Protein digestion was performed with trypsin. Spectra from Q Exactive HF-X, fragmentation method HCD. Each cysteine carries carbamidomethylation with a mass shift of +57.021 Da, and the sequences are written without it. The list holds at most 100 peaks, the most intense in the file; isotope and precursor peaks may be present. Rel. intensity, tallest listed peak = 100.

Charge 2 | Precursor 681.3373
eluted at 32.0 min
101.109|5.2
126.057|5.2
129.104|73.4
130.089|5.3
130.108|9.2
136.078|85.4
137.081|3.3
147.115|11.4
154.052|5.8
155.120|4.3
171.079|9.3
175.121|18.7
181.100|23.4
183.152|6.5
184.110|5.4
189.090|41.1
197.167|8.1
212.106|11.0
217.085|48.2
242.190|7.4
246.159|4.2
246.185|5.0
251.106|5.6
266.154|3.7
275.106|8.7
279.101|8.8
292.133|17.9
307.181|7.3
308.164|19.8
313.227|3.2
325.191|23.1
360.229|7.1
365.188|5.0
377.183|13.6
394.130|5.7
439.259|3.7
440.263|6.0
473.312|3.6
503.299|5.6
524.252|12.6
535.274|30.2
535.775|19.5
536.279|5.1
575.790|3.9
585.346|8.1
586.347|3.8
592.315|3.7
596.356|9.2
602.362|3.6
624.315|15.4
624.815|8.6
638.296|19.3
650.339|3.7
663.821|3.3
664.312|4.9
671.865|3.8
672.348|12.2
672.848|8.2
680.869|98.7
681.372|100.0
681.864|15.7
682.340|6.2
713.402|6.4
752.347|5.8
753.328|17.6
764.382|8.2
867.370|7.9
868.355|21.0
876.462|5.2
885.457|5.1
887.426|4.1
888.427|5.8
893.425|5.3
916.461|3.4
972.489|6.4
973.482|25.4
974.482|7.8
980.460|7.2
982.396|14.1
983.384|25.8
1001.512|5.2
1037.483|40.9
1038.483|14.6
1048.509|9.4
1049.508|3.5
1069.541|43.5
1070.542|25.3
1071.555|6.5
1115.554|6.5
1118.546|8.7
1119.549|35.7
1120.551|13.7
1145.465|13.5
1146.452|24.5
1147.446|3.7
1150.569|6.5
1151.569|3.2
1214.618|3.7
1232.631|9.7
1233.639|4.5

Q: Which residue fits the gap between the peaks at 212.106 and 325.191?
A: The residue matching the gap of 113.085 is leucine or isoleucine (L/I), residue mass 113.084.

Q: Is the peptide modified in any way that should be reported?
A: Yes, the peptide is modified: oxidation on M8.

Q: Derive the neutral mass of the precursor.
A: The expression (m/z − 1.00728) × 2 evaluates to 1360.660 Da.

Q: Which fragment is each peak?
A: 175.121 [y1], 246.159 [y2], 503.299 [y5], 650.339 [y6], 764.382 [y7], 893.425 [y8], 980.460 [y9], 1037.483 [y10], 1150.569 [y11], 575.790 [y11^2], 624.315 [y12^2], 212.106 [b2], 325.191 [b3], 916.461 [y9-CH4SO], 973.482 [y10-CH4SO], 592.315 [y12-CH4SO^2], 307.181 [b3-H2O], 308.164 [b3-NH3], 365.188 [b4-NH3], 184.110 [a2], 624.815 [y12^2 isotope], 974.482 [y10-CH4SO isotope], 1038.483 [y10 isotope], 1151.569 [y11 isotope]

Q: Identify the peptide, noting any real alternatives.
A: {"NPIGSENM(ox)SGLAR": 0.99}
Another precursor seems to contribute: SEYDDNNFSDR, charge 2, m/z 681.28; its peaks: 217.085 [b2], 377.183 [y3], 524.252 [y4], 638.296 [y5], 752.347 [y6], 867.370 [y7], 982.396 [y8], 1145.465 [y9]